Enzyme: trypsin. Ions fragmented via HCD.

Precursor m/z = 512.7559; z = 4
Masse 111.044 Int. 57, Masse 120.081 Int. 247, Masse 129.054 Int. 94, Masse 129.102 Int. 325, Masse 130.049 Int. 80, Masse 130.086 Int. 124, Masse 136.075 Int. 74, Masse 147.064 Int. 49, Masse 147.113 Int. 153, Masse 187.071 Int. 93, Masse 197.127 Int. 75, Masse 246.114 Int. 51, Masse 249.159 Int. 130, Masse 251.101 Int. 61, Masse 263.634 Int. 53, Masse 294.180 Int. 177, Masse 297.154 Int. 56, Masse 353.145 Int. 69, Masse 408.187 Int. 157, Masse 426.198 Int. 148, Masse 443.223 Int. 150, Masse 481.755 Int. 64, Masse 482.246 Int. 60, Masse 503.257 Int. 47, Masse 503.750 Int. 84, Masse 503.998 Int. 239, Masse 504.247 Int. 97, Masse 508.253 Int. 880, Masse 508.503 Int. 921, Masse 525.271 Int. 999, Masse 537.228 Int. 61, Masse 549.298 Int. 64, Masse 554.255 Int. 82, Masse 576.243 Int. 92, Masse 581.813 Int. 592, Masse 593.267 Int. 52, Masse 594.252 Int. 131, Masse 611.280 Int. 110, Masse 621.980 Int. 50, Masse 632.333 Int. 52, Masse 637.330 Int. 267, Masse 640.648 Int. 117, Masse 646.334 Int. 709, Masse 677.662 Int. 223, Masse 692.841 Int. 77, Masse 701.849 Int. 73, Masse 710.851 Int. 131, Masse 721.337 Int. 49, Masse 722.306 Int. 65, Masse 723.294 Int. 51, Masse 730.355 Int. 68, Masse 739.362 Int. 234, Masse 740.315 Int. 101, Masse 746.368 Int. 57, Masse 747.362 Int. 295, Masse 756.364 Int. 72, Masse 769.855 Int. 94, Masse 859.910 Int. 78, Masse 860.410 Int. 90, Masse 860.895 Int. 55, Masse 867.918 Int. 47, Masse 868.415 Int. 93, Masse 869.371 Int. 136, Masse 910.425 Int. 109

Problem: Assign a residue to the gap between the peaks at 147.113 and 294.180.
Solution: Subtraction gives 147.067, which matches the residue mass of phenylalanine (F) (147.068).

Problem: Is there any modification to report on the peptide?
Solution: No modification to report.

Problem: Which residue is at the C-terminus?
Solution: K, that is, lysine.

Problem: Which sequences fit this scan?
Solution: QGKEQGEEISERGAGPTFK [0.99]

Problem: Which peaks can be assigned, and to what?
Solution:
120.081,imm F
129.102,y1-H2O
130.086,y1-NH3
147.113,y1
187.071,GE internal
294.180,y2
297.154,b3-NH3
426.198,b4-NH3
443.223,b4
481.755,y9^2+
508.253,prec-H2O^4+
508.503,prec-NH3^4+
525.271,y10^2+
549.298,y5
554.255,b5-NH3
581.813,y11^2+
611.280,b6-NH3
637.330,y12-H2O^2+
640.648,y18^3+
646.334,y12^2+
701.849,y13-H2O^2+
710.851,y13^2+
730.355,y14-H2O^2+
739.362,y14^2+
740.315,b7-NH3
769.855,b15-H2O^2+
867.918,y16^2+
868.415,y16^2+ isotope

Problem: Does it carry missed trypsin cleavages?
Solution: The peptide has 2, after K3 and R12.